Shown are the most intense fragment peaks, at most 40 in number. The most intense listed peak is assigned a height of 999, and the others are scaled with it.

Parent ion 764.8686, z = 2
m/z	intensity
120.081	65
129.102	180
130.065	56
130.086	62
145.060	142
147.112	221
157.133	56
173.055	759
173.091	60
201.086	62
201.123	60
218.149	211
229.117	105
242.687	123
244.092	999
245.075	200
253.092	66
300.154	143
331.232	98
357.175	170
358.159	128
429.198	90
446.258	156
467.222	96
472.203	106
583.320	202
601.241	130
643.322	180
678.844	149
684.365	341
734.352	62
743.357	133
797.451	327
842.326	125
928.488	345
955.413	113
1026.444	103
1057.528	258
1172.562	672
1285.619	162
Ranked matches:
1) (+43.01)-EALDEMLTHDIAK: secure
Elemental formula: C64H105N17O24S | Calculated monoisotopic mass: 1527.7239 Da | From protein: EH domain-containing protein 2 (EHD2, Q9NZN4) | Species: Homo sapiens | Observed mass: 1527.723 Da
Assignments: 244.09 (b2), 173.06 (b1), 1172.56 (y10), 928.49 (y8), 684.37 (y6), 797.45 (y7), 1057.53 (y9), 147.11 (y1), 218.15 (y2), 583.32 (y5), 245.08 (internal DE), 643.32 (y11^2), 129.10 (y1-18), 357.18 (b3), 446.26 (y4), 678.84 (y12^2), 300.15 (internal ALD), 145.06 (a1), 601.24 (b5), 358.16 (internal LDE), 472.20 (b4), 229.12 (internal LD), 331.23 (y3), 467.22 (internal LTHD), 429.20 (internal ALDE), 253.09 (internal HD), 130.09 (y1-17), 201.12 (y2-17)

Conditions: Species sampled: Homo sapiens. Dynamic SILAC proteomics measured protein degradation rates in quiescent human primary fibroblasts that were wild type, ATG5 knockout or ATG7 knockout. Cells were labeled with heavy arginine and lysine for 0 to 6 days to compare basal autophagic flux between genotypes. Sample details: strain: HCA2-hTert; material: primary fibroblasts; genotype: wild type; treatment: heavy SILAC labeling (13C6 Arg, 13C6 Lys); time: 4 days of labeling; medium: SILAC MEM with 15% dialyzed FBS; setting: confluent quiescent culture; fraction: 2. The spectra were recorded with HCD fragmentation.